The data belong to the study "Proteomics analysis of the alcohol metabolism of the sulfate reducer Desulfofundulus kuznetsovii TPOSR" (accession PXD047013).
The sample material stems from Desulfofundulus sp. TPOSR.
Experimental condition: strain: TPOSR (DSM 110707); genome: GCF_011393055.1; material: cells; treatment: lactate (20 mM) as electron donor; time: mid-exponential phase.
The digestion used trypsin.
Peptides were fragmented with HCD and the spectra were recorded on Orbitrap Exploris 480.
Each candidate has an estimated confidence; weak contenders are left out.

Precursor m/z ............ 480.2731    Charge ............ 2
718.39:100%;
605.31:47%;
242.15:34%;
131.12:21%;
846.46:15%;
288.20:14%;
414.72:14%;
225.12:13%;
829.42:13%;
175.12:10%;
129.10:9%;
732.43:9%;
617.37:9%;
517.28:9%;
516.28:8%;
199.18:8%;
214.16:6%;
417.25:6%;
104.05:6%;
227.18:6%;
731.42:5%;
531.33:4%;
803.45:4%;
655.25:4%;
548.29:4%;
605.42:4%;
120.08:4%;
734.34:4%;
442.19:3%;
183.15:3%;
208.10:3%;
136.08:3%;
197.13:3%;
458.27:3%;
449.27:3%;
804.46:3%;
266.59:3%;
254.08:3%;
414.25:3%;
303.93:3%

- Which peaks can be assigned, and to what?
  175.12: y1; 288.20: y2; 417.25: y3; 548.29: y4; 605.31: y5; 718.39: y6; 846.46: y7; 242.15: b2; 829.42: y7-NH3; 414.72: y7-H2O^2+; 225.12: b2-NH3; 214.16: a2; 104.05: immonium M

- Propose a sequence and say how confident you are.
  IQLGMELR
Conf.: almost certain, 99%

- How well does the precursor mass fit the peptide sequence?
  +4.9 ppm, based on a calculated m/z of 480.2708.

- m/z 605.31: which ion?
  The peak at m/z 605.31 comes from y5, that is, the last 5 residues (GMELR), charge 1+.